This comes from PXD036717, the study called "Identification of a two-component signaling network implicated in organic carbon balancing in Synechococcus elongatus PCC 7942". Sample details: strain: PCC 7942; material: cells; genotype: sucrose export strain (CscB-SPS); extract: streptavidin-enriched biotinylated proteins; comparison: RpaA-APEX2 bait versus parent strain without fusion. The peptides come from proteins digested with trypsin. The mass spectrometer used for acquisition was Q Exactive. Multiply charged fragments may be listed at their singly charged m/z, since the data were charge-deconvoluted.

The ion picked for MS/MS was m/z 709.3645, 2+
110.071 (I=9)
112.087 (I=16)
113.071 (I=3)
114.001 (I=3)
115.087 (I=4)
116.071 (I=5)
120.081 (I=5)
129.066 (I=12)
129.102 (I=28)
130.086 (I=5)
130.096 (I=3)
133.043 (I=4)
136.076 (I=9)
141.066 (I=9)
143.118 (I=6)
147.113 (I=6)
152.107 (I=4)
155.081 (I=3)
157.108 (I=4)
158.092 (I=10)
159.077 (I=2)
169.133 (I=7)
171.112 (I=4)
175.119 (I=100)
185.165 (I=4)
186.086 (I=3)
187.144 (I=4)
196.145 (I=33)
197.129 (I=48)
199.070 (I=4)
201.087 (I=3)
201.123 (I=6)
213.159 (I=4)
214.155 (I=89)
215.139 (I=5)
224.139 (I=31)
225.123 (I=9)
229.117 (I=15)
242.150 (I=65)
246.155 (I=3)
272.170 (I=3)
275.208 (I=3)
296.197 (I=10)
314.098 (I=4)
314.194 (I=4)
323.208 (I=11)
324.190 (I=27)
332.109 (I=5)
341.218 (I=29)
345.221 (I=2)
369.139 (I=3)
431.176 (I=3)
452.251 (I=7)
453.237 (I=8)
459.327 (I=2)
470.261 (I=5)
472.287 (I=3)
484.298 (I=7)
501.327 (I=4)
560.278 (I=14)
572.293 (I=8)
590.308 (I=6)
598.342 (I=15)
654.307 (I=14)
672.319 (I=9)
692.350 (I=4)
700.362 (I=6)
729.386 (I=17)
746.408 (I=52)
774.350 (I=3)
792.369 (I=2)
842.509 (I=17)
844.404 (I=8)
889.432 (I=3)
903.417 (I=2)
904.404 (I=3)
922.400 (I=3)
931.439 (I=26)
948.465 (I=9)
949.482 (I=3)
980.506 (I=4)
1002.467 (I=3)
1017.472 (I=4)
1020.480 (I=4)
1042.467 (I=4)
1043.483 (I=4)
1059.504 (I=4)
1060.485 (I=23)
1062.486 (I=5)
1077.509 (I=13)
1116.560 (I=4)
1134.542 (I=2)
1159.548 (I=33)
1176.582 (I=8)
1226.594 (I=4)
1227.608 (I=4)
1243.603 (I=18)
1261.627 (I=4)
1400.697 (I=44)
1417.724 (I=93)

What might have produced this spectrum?
QLVESDMNGLRR (prob. 99%)

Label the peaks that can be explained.
112.087 R-NH3 immonium, 143.118 internal GL-CO, 157.108 y1-H2O+, 158.092 y1-NH3+, 171.112 internal GL, 175.119 y1+, 185.165 internal LV-CO, 201.123 internal VE-CO, 213.159 internal LV, 214.155 a2+, 224.139 b2-H2O+, 225.123 b2-NH3+, 229.117 internal VE, 242.150 b2+, 314.098 internal ESD-H2O, 314.194 y2-NH3+, 323.208 b3-H2O+, 324.190 b3-NH3+, 332.109 internal ESD, 341.218 b3+, 431.176 internal VESD, 452.251 b4-H2O+, 453.237 b4-NH3+, 470.261 b4+, 484.298 y4-NH3+, 501.327 y4+, 598.342 y5-NH3+, 654.307 b6-H2O+, 672.319 b6+, 700.362 p-H2O++, 729.386 y6-NH3+, 746.408 y6+, 844.404 y7-NH3+, 931.439 y8-NH3+, 948.465 y8+, 1059.504 y9-H2O+, 1060.485 y9-NH3+, 1077.509 y9+, 1159.548 y10-NH3+, 1176.582 y10+, 1243.603 b11+, 1417.724 p+

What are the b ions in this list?
b2, b3, b4, b6 and b11.

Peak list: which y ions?
y1, y4, y6, y8, y9 and y10.

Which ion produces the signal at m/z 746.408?
Assignment for m/z 746.408: y6+, i.e. the last 6 residues (MNGLRR), charge 1+.

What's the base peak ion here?
The peak at m/z 175.119 is the ion y1+, which here means the last residue (R), charge 1+.